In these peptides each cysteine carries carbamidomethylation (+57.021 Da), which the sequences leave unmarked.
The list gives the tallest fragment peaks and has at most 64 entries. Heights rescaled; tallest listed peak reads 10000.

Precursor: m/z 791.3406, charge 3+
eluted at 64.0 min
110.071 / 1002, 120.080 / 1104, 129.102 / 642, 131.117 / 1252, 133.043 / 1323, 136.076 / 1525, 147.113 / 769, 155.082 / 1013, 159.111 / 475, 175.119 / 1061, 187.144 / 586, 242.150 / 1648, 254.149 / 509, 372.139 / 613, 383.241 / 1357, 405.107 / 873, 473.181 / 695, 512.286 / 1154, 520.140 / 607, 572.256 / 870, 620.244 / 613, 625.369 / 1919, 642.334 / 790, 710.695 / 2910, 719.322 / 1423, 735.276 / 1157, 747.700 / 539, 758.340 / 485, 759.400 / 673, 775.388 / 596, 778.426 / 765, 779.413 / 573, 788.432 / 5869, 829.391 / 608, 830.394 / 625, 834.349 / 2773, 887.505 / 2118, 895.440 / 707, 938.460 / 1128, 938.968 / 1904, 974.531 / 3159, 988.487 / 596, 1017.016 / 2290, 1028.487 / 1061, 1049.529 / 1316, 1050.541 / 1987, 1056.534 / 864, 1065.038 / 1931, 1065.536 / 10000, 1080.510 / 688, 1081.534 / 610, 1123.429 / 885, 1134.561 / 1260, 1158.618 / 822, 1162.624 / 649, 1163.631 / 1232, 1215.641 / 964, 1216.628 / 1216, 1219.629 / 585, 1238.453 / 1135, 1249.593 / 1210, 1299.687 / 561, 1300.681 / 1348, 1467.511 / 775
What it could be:
1. VPCNTFDCEDCSVYLEHVK (confidence 0.99)
Mods: only the fixed ones; Precursor error: +3.4 ppm; Explained intensity: 42%; Bonds covered: 12 of 18; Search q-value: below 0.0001; Protein's organism: Toxoplasma gondii; Measured neutral mass: 2371.000 Da; Order not fixed by the main ion series: V1-T5, C8-E9, H17-V18
Fragment matches: 110.071 -> imm(H), 120.080 -> imm(F), 129.102 -> y1-H2O, 133.043 -> imm(C(cam)), 136.076 -> imm(Y), 147.113 -> y1, 383.241 -> y3, 405.107 -> int. DCE, 473.181 -> int. PCNT, 512.286 -> y4, 520.140 -> int. DCED, 572.256 -> b5, 625.369 -> y5, 719.322 -> b6, 735.276 -> int. PCNTFD, 788.432 -> y6, 834.349 -> b7, 887.505 -> y7, 974.531 -> y8, 1123.429 -> b9, 1134.561 -> y9, 1238.453 -> b10, 1249.593 -> y10, 1467.511 -> b12-H2O

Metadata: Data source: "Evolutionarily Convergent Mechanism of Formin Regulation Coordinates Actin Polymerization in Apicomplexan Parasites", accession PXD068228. Species: Toxoplasma gondii ME49. Sample conditions: strain: ME49; extract: in-gel tryptic digest. Proteins were subjected to digestion with trypsin. MS instrument: Orbitrap Eclipse.